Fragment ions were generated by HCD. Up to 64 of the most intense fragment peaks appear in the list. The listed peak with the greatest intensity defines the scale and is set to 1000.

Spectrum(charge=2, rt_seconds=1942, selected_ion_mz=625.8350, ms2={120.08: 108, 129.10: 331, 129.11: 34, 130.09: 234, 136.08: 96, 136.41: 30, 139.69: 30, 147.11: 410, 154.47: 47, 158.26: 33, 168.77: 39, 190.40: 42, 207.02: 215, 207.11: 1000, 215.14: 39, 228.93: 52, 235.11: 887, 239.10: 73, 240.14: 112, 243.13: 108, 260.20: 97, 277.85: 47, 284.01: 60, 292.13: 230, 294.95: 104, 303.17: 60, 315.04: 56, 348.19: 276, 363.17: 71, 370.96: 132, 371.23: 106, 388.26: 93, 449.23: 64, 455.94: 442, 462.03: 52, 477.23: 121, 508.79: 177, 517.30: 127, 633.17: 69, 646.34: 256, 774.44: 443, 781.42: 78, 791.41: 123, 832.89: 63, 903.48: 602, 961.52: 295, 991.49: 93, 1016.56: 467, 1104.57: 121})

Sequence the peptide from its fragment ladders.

The precursor is at m/z 625.8350, its charge is 2+, and its neutral mass is 1249.655 Da.

y series | from C-terminus | start H2O + H+ (19.018):
y1 147.11: +128.09 = K
y2 260.20: +113.09 = L/I
y3 388.26: +128.06 = Q
y4 517.30: +129.04 = E
y5 646.34: +129.04 = E
y6 774.44: +128.10 = K
y7 903.48: +129.04 = E
y8 1016.56: +113.08 = L/I
MH+ minus the last y ion: 234.10 = perhaps A + Y, or F + S, or H + P (order unknown)

b-ion series, N-terminus onward, starting at 1.007 (a proton):
b2 235.11: +234.10 = perhaps A + Y, or F + S, or H + P (order unknown)
b3 348.19: +113.08 = L/I
b4 477.23: +129.04 = E
b? 991.49: +514.26 = a gap that this step does not resolve
b? 1104.57: +113.08 = L/I
MH+ - H2O - last b ion: 128.08 = K

From these steps alone: (234.10 Da)LEKEEQLK. Each L may be isoleucine.

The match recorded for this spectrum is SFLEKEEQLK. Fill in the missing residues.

234.10: SF, 234.100 by calculation
The whole peptide comes to 1249.655 Da, against 1249.655 measured.

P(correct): 99%
Fragment ions:
- y1, 147.11
- y2, 260.20
- y3, 388.26
- y4, 517.30
- y5, 646.34
- y6, 774.44
- y7, 903.48
- y8, 1016.56
- y8++, 508.79
- b2, 235.11
- b3, 348.19
- b4, 477.23
- b5++, 303.17
- b8, 991.49
- b9, 1104.57
- y1-H2O, 129.10
- y1-NH3, 130.09
- y3-NH3, 371.23
- a2, 207.11
- int(LE-CO), 215.14
- int(LE), 243.13
- immonium F, 120.08